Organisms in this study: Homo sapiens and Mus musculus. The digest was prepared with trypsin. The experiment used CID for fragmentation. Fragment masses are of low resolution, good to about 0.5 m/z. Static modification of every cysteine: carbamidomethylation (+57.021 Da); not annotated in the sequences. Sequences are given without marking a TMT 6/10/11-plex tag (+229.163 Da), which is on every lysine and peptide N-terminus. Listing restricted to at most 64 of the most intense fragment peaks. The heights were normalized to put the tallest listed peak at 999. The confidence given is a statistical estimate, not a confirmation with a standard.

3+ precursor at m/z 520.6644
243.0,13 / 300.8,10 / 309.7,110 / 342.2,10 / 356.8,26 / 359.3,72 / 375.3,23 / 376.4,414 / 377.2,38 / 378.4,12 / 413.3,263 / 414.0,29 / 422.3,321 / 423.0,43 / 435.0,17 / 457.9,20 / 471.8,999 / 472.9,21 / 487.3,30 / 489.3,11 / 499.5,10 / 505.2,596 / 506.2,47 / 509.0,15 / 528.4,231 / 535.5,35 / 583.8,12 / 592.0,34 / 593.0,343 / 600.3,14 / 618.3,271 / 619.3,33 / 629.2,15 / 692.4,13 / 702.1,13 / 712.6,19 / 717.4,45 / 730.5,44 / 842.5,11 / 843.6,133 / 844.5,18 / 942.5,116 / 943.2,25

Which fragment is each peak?
y1+ +K at 376.4 | y2+ +E at 505.2 | y3+ +L at 618.3 | y3++ at 309.7 | y4+ +V at 717.4 | b5+ at 730.5 | b6+ +L at 843.6 | b6++ at 422.3 | b7+ +V at 942.5 | b7++ at 471.8 | b8++ +L at 528.4 | b9++ +E at 593.0 | y2-H2O+ at 487.3 | b5-H2O++ at 356.8 | b6-H2O++ at 413.3 | y1+ iso1 at 377.2 | y2+ iso1 at 506.2 | y3+ iso1 at 619.3 | b6+ iso1 at 844.5

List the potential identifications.
1. NLTATLVLEK (0.99)

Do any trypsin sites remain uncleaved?
Count: 0.

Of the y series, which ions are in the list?
y1, y2, y3 and y4.